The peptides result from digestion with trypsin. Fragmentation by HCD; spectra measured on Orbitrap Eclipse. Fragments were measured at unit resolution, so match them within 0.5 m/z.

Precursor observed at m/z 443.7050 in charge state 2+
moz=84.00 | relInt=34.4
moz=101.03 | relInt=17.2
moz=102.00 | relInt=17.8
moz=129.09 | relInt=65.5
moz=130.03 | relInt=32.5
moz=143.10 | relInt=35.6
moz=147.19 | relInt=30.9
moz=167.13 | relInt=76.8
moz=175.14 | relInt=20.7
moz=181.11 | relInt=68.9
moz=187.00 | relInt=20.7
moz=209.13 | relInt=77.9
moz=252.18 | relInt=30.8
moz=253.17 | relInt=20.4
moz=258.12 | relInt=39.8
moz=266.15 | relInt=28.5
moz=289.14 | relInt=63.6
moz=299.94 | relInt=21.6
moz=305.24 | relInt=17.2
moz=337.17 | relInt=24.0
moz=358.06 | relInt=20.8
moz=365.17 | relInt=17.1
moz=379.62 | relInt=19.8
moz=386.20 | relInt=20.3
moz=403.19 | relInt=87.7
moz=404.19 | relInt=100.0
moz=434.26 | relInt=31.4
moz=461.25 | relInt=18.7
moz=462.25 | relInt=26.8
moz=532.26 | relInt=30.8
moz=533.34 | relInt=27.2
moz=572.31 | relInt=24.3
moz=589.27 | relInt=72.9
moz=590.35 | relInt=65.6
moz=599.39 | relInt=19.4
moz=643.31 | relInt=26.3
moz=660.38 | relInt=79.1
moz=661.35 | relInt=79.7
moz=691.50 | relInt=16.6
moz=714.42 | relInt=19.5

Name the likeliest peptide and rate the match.
EPAGENGGR [secure, 99%]

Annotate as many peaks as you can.
403.19 y4, 660.38 y7, 209.13 b2-H2O, 589.27 y6, 289.14 y3, 532.26 y5, 643.31 y7-NH3, 572.31 y6-NH3, 337.17 b4-H2O, 175.14 y1, 386.20 y4-NH3, 102.00 a1

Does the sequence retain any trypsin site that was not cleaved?
No, none.

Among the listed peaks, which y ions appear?
y1, y3, y4, y5, y6 and y7.

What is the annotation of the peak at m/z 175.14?
The m/z 175.14 peak is y1, meaning the last residue (R), charge 1+.